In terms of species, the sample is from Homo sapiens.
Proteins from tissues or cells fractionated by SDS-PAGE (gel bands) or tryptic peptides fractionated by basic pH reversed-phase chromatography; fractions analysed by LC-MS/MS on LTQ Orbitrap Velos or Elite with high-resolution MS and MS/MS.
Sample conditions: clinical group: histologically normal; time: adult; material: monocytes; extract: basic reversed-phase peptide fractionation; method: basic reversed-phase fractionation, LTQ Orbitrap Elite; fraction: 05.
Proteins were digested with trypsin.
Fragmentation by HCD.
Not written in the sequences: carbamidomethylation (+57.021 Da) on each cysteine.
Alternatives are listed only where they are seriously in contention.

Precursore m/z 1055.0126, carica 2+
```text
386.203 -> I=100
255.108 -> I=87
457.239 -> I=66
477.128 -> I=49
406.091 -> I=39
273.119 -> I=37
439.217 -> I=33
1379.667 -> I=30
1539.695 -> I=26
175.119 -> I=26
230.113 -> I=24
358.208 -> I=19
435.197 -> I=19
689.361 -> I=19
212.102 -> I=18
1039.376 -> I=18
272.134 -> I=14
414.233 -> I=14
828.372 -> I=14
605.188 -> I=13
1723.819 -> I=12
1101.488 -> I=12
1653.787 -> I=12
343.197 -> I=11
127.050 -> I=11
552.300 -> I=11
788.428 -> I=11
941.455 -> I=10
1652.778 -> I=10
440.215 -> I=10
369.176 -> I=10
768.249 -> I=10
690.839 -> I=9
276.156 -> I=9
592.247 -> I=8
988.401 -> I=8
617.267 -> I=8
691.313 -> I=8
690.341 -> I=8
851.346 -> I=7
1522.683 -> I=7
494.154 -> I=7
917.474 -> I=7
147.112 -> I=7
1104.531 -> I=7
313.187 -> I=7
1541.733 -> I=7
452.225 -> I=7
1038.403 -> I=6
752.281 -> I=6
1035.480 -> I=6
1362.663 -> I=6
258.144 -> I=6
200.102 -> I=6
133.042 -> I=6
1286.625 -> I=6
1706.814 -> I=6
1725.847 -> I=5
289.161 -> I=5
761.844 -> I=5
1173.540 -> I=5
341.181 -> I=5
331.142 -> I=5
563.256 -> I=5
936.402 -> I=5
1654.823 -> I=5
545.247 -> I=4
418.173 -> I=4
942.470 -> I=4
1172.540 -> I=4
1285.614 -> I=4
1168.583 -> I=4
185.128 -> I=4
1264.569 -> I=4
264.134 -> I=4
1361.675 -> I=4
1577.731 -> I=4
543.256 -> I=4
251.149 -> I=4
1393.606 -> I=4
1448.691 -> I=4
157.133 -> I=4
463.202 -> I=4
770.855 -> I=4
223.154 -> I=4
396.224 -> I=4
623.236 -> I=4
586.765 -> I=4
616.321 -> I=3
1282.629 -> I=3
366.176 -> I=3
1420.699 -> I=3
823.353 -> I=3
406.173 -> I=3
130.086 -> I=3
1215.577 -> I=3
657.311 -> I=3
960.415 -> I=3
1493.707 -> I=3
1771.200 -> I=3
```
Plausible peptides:
1. [+43.0058]-TQIAICPNNHEVHIYEK | 99%
Modified residues: carbamylation on the N-terminus | Calculated monoisotopic mass: 2108.0109 Da | Precursor error: -0.1 ppm | Intensity explained: 57% | Bond coverage: 13 of 16 | From protein: Actin-related protein 2/3 complex subunit 1B (ARPC1B, O15143) | Location: 21-37 | Species: Homo sapiens | Stretches of unproven order: T1-Q2, P7-N8, N9-H10
Ion assignments: 130.09: y1-NH3, 133.04: imm(C(cam)), 147.11: y1, 157.13: int IA-CO, 185.13: int IA, 212.10: int PN, 223.15: int HI-CO, 251.15: int HI, 255.11: b2-H2O, 258.14: y2-H2O, 273.12: b2, 276.16: y2, 313.19: int QIA, 358.21: a3, 366.18: int HEV, 369.18: b3-NH3, 386.20: b3, 439.22: y3, 440.22: b4-NH3, 457.24: b4, 463.20: int PNNH, 543.26: int HIYE, 552.30: y4, 592.25: int PNNHE, 689.36: y5, 690.34: y11++, 690.84: y11++ isotope, 691.31: int PNNHEV, 761.84: y12-NH3++, 770.86: b13-NH3++, 788.43: y6, 917.47: y7, 941.46: b8, 1168.58: y9, 1379.67: y11, 1522.68: y12-NH3, 1539.70: y12, 1652.78: y13, 1653.79: b14-NH3, 1723.82: y14